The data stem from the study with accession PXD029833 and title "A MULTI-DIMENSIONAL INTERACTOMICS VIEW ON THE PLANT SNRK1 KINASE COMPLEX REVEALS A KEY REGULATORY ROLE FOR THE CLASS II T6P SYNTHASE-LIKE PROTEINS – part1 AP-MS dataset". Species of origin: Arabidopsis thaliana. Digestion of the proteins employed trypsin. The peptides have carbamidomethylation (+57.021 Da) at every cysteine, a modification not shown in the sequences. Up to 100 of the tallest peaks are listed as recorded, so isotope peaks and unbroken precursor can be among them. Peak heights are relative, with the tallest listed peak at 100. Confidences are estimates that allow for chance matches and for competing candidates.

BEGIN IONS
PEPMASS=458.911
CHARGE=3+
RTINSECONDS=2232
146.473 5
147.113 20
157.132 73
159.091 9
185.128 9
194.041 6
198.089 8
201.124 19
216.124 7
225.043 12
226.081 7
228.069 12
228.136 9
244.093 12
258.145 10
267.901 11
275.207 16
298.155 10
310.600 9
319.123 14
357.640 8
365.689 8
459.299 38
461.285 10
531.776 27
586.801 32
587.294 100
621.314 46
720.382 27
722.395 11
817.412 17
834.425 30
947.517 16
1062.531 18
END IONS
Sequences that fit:
1. ALQDLNVCWKK 99%
Formula: C61H99N17O17S
Calculated mass: 1373.7126 Da
Explained intensity: 71%
Cleavages seen: 9 of 10
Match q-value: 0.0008
Order not shown by the fragments: A1-L2
Assignments:
m/z 147.11: y1
m/z 275.21: y2
m/z 461.29: y3
m/z 621.31: y4
m/z 720.38: y5
m/z 834.43: y6
m/z 947.52: y7
m/z 1062.53: y8
m/z 531.78: y8++
m/z 185.13: b2
m/z 817.41: y6-NH3
m/z 586.80: y9-H2O++
m/z 587.29: y9-NH3++
m/z 157.13: a2
m/z 228.14: LN internal
m/z 244.09: QD internal
m/z 159.09: imm. W